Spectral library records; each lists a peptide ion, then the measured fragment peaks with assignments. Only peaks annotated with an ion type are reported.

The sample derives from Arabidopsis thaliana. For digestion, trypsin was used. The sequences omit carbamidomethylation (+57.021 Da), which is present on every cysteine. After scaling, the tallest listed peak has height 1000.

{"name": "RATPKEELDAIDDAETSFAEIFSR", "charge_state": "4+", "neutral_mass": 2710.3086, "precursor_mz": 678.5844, "ions": [[329.193, 136, "b3"], [392.190, 129, "y3-NH3"], [409.219, 405, "y3"], [522.300, 217, "y4"], [651.349, 368, "y5"], [722.381, 1000, "y6"], [727.860, 757, "b13²⁺"], [763.379, 351, "b14²⁺"], [869.454, 548, "y7"], [956.470, 469, "y8"], [1057.529, 189, "y9"]]}
Match probability: 99%

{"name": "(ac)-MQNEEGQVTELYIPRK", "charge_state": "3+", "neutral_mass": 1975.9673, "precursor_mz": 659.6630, "ions": [[146.063, 283, "a1"], [147.114, 121, "y1"], [174.058, 296, "b1"], [186.086, 132, "internal GQ"], [201.123, 177, "internal VT"], [226.082, 214, "internal NE-H2O"], [244.092, 171, "internal NE"], [400.266, 831, "y3"], [513.349, 381, "y4"], [652.369, 190, "y11²⁺"], [676.417, 384, "y5"], [789.498, 240, "y6"], [918.538, 346, "y7"], [1019.596, 1000, "y8"], [1118.651, 508, "y9"]]}
Match probability: 99%